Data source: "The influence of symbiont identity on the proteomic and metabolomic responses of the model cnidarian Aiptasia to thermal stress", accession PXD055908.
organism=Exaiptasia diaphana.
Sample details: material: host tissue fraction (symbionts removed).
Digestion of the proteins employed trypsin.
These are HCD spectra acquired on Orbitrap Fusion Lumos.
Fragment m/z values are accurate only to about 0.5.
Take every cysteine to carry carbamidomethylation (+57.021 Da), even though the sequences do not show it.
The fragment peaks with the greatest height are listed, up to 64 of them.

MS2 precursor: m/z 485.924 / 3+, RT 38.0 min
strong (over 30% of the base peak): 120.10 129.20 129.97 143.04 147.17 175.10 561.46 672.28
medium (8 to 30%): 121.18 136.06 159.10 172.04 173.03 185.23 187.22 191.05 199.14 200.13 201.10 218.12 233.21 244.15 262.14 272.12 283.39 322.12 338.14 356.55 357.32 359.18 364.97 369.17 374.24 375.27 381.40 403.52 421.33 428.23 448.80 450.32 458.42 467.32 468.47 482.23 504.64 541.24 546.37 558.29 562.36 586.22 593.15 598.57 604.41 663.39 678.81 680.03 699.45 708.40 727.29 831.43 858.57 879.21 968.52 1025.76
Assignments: 147.17 = y1 | 218.12 = y2 | 374.24 = y4 | 359.18 = y7(2+) | 831.43 = y8 | 968.52 = y9 | 541.24 = y10(2+) | 598.57 = y11(2+) | 672.28 = y12(2+) | 375.27 = b3 | 129.20 = y1-H2O | 200.13 = y2-H2O | 201.10 = y2-NH3 | 561.46 = b10-H2O(2+) | 233.21 = a2 | 357.32 = y4-NH3 or b3-H2O | 120.10 = imm F
ID: LFNLHDVNEGVAK
Match probability: 0.99
PTMs: none; Formula: C65H102N18O20; Share of listed intensity explained: 39%; Cleavages seen: 9 of 12; Organism: Exaiptasia diaphana; Measured neutral mass: 1454.750 Da; Order not fixed by the main ion series: V7-E9, G10-V11